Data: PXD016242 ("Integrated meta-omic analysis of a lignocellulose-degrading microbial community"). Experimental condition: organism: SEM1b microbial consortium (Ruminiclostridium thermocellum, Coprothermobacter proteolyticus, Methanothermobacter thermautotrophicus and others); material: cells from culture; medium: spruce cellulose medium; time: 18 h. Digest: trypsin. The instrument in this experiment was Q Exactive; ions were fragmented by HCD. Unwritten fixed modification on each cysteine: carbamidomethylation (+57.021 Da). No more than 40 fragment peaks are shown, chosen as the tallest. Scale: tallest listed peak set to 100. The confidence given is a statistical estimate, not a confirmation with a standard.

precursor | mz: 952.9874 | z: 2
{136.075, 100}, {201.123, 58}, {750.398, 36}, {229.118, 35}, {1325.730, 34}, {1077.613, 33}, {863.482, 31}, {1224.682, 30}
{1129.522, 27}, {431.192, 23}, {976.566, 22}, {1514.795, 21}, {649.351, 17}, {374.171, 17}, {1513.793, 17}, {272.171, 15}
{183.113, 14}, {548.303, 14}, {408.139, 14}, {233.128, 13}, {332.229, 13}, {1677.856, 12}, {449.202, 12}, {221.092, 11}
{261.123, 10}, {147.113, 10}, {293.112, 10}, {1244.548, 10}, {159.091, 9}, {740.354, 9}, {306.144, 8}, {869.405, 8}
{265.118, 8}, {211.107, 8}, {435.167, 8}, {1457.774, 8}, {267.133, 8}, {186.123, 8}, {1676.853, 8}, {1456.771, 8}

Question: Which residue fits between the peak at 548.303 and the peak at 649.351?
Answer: The step is 101.048; threonine (T) has residue mass 101.048 and matches it.

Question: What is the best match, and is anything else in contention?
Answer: {"EVYGMTFTLLTTSEGKK": 0.99}

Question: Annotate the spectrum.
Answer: Y immonium = 136.075 | a2 = 201.123 | y7 = 750.398 | b2 = 229.118 | y12 = 1325.730 | y10 = 1077.613 | y8 = 863.482 | y11 = 1224.682 | b4-H2O = 431.192 | y9 = 976.566 | y14 isotope = 1514.795 | y6 = 649.351 | b3-H2O = 374.171 | y14 = 1513.793 | y5 = 548.303 | y3 = 332.229 | y15 isotope = 1677.856 | b4 = 449.202 | internal-YG = 221.092 | y1 = 147.113 | b2-H2O = 211.107 | y13 isotope = 1457.774 | internal-GK = 186.123 | y15 = 1676.853 | y13 = 1456.771

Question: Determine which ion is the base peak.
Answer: At m/z 136.075 the ion is Y immonium, which denotes the immonium ion of tyrosine.

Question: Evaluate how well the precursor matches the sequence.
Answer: m/z calculated: 952.9873. Resulting error: +0.1 ppm.

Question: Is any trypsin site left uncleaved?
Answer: 1 missed, following K16.

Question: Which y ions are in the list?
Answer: y1, y3, y5, y6, y7, y8, y9, y10, y11, y12, y13, y14 and y15.